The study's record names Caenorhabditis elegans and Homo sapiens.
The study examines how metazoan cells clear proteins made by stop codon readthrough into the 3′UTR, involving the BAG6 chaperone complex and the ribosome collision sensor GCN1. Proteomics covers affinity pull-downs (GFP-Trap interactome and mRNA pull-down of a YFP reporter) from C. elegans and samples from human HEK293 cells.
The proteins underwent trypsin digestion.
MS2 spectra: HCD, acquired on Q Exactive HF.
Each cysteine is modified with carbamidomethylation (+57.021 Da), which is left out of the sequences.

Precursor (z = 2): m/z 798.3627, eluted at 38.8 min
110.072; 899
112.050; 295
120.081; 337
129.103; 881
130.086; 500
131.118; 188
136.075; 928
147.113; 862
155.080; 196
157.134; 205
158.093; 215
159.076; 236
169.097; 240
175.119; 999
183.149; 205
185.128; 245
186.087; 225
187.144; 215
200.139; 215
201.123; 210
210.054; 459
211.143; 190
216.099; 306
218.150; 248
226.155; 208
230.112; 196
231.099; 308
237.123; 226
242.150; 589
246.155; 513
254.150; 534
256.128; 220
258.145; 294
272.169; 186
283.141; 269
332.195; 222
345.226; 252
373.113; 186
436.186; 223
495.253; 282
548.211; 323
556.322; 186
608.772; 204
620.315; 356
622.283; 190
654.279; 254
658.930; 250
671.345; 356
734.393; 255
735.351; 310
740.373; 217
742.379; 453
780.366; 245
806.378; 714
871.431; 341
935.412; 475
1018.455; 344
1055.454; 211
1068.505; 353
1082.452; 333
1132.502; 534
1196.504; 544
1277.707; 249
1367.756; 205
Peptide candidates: {"GTLQNM(ox)EADM(ox)QVAR": "firm"}
Modified residues: oxidation on M6 and oxidation on M10; Theoretical neutral mass: 1594.7079 Da; Mass error: +1.8 ppm; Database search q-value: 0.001; Source protein: Proline dehydrogenase 1, mitochondrial (prdh-1, O45228); Protein's organism: Caenorhabditis elegans; Precursor neutral mass: 1594.711 Da; Order not shown by the fragments: G1-T2, L3-Q4, M10-Q11
Labelled peaks: y1 = 175.12; y7 = 806.38; y10 = 1196.50; b3-18 = 254.15; y10-64 = 1132.50; y2 = 246.16; y8 = 935.41; y7-64 = 742.38; y5 = 620.32; y6-64 = 671.35; y9-64 = 1018.46; y9 = 1082.45; y6 = 735.35; y11-17^2 = 654.28; y3 = 345.23; b2 = 159.08; y1-17 = 158.09; y5-64 = 556.32